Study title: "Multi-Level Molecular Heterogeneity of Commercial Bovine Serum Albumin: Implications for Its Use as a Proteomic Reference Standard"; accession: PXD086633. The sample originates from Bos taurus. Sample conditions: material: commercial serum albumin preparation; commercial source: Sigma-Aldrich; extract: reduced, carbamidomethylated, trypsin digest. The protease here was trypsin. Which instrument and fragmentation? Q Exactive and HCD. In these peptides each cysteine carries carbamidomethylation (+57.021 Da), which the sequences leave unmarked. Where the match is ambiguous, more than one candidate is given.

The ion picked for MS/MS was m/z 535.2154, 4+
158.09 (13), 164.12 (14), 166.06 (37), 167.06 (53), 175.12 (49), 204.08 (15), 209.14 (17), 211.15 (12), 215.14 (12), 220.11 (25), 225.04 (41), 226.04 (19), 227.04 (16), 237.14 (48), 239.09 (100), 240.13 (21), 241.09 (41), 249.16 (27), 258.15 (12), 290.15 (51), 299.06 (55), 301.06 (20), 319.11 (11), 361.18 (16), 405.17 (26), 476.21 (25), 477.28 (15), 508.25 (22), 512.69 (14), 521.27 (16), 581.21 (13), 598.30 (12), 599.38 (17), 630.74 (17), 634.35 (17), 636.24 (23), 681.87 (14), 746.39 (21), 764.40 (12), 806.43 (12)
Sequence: VHKECCHGDLLECADDR with an aluminium ion in place of three protons (+23.958 Da) (unlocalised)
Conf.: about even, 40%
Precursor neutral mass: 2136.832 Da
Peaks accounted for:
158.09  y_1-NH3+
175.12  y_1+
209.14  a_2+
237.14  b_2+
290.15  y_2+
405.17  y_3+
476.21  y_4+
630.74  b_10++
636.24  y_5+